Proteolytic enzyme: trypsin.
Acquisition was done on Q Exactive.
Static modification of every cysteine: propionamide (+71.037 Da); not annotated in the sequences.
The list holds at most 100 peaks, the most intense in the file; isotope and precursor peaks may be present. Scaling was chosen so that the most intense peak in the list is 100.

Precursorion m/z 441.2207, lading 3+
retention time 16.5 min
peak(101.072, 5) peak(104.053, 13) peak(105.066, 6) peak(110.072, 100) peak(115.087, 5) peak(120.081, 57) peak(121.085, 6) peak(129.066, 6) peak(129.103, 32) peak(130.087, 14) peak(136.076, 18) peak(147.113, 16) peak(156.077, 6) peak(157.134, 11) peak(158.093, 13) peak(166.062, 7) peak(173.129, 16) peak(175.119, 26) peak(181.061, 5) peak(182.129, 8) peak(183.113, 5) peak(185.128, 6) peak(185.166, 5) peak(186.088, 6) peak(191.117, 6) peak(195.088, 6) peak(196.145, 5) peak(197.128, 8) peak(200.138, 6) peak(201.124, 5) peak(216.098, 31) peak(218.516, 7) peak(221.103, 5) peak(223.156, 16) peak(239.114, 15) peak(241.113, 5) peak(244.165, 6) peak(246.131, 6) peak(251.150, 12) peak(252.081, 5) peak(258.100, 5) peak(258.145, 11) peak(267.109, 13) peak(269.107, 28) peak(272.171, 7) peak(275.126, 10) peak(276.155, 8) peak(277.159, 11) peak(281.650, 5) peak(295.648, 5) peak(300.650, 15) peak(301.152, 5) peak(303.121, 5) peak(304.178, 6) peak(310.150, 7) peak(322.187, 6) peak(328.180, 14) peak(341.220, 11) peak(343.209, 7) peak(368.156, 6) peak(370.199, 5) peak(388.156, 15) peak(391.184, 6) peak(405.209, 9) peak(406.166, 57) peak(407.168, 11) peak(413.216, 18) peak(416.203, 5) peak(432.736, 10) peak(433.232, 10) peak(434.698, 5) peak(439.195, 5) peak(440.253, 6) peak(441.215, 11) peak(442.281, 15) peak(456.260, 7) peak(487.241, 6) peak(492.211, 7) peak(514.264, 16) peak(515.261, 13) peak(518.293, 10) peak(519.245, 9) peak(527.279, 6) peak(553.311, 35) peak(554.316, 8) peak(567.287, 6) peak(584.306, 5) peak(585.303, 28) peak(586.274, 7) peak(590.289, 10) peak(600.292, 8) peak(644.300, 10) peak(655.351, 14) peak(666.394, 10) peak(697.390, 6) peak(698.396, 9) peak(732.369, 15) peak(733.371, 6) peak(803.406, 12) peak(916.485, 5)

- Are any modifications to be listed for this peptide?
  No, nothing to report.

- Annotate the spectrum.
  [(104.053, "imm M"), (110.072, "imm H"), (120.081, "imm F"), (121.085, "imm F M+1"), (129.103, "y1-H2O"), (130.087, "y1-NH3"), (147.113, "y1"), (241.113, "a2"), (258.145, "y2-H2O"), (269.107, "b2"), (276.155, "y2"), (295.648, "b5++"), (310.150, "internal-ATH"), (322.187, "internal-HIA"), (368.156, "internal-THE"), (388.156, "b3-H2O"), (406.166, "b3"), (407.168, "b3 M+1"), (413.216, "y3"), (439.195, "internal-ATHE"), (514.264, "y4"), (519.245, "b4"), (527.279, "y9++"), (567.287, "y5-H2O"), (585.303, "y5"), (590.289, "b5"), (732.369, "y6"), (733.371, "y6 M+1"), (803.406, "y7"), (916.485, "y8")]

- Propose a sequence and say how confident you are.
  MHHIAFATHEK
Posterior probability: 99%

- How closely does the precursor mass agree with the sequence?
  m/z calculated: 441.2205. Resulting error: +0.4 ppm.